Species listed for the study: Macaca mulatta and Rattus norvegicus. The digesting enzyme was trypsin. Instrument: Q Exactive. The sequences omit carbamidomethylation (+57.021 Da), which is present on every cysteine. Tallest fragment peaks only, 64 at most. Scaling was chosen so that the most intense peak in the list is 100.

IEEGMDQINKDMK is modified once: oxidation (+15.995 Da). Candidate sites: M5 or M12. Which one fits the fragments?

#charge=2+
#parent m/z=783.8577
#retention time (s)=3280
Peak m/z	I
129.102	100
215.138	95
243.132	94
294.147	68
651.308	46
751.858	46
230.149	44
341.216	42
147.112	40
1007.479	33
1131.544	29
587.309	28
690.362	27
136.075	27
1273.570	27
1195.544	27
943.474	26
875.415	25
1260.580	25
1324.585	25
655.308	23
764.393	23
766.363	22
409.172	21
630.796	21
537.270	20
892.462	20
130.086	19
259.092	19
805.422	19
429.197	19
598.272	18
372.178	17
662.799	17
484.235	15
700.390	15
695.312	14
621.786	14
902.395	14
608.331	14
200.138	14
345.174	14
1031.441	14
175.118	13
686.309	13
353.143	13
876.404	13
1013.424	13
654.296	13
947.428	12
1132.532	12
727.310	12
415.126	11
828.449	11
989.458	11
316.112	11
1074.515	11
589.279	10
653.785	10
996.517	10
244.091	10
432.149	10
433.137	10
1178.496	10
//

The observation of y2 at 294.147, y5 at 651.308 and y8 at 1007.479 is consistent with M12 and inconsistent with M5. With the modification at M12, the peptide reads IEEGMDQINKDM[Oxidation]K.

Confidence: 99%
Annotation: y1-H2O 129.102; y1-NH3 130.086; y1 147.112; a2 215.138; y2-CH4SO 230.149; b2 243.132; internal DQ 244.091; internal EE 259.092; y2 294.147; internal EEG 316.112; y3-CH4SO 345.174; b3 372.178; y3 409.172; b4 429.197; internal EGMD 433.137; y4 537.270; y5-CH4SO 587.309; y10-H2O++ 589.279; y10++ 598.272; y11-CH4SO++ 630.796; y5 651.308; y11-H2O++ 653.785; y11++ 662.799; y12-CH4SO++ 695.312; y12++ 727.310; precursor-CH4SO++ 751.858; y6 764.393; y7-CH4SO 828.449; y7-NH3 875.415; y7 892.462; y8-H2O 989.458; y8 1007.479; b9-NH3 1013.424; y9-CH4SO 1074.515; y10-CH4SO 1131.544; y10-NH3 1178.496; y10 1195.544; y11-CH4SO 1260.580; b11 1273.570; y11 1324.585